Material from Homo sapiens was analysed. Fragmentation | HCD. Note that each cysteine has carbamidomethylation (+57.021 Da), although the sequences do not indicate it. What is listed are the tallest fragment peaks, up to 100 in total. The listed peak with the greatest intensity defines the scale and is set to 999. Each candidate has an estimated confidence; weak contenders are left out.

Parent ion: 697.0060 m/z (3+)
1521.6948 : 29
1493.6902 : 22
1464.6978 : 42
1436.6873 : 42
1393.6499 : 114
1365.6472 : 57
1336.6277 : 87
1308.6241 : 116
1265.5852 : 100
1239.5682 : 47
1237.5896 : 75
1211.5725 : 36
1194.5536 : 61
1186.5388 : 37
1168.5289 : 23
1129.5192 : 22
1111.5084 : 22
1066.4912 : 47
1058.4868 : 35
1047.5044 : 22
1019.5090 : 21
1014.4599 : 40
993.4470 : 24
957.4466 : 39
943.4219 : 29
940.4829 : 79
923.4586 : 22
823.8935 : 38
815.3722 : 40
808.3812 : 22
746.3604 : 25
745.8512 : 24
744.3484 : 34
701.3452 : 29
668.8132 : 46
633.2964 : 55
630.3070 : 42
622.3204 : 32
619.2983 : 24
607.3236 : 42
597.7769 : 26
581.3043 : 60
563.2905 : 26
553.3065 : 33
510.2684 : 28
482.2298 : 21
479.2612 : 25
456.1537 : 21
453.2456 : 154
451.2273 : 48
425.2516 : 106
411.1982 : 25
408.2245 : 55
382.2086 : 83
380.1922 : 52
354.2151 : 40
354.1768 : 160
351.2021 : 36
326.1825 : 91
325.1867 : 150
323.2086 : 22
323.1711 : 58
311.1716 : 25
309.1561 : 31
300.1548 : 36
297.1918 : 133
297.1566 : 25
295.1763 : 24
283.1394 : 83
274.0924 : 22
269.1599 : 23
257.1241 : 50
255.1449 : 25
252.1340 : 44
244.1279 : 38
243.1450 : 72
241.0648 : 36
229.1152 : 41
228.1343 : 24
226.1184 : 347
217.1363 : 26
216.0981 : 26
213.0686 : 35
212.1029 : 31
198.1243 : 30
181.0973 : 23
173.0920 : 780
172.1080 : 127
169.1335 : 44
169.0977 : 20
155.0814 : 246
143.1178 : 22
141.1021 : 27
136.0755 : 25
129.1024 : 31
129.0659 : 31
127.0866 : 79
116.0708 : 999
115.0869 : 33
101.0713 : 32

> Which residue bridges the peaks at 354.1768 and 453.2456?
The spacing of 99.0688 matches valine (V), whose residue mass is 99.0684.

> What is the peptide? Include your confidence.
GAPGAVGAPGPAGATGDRGEAGAAGP
Est. probability: 0.99

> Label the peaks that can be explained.
y1: 116.0708
y2: 173.0920
b3: 226.1184
y2-18: 155.0814
b5: 354.1768
b6: 453.2456
int(PGAV): 325.1867
y17-18: 1393.6499
a6: 425.2516
a5: 326.1825
y16-18: 1336.6277
int(PGAVG): 382.2086
b4: 283.1394
b8: 581.3043
int(APGP): 323.1711
int(PGPAG): 380.1922
int(GAAG): 257.1241
int(PGPAGA): 451.2273
y15-18: 1239.5682
y16-18^2+: 668.8132
int(PGP): 252.1340
b20-17^2+: 815.3722
y11: 957.4466
b20^2+: 823.8935
y3: 244.1279
y14: 1186.5388
y12: 1058.4868
a8: 553.3065
a2: 101.0713
b2: 129.0659
a3: 198.1243
b7: 510.2684
int(AP-28): 141.1021
b8-18: 563.2905
y4-18: 297.1566
a4: 255.1449
y18-18^2+: 745.8512
int(GAV): 228.1343
y14-18: 1168.5289
b23^2+: 923.4586
y13-18: 1111.5084
y13: 1129.5192
int(AP): 169.0977

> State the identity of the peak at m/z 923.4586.
m/z 923.4586 is labelled b23^2+, which refers to the first 23 residues (GAPGAVGAPGPAGATGDRGEAGA), charge 2+.

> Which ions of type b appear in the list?
b2, b3, b4, b5, b6, b7, b8, b20 and b23.

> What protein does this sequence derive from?
Collagen alpha-2(I) chain (COL1A2, P08123), residues 676 to 701.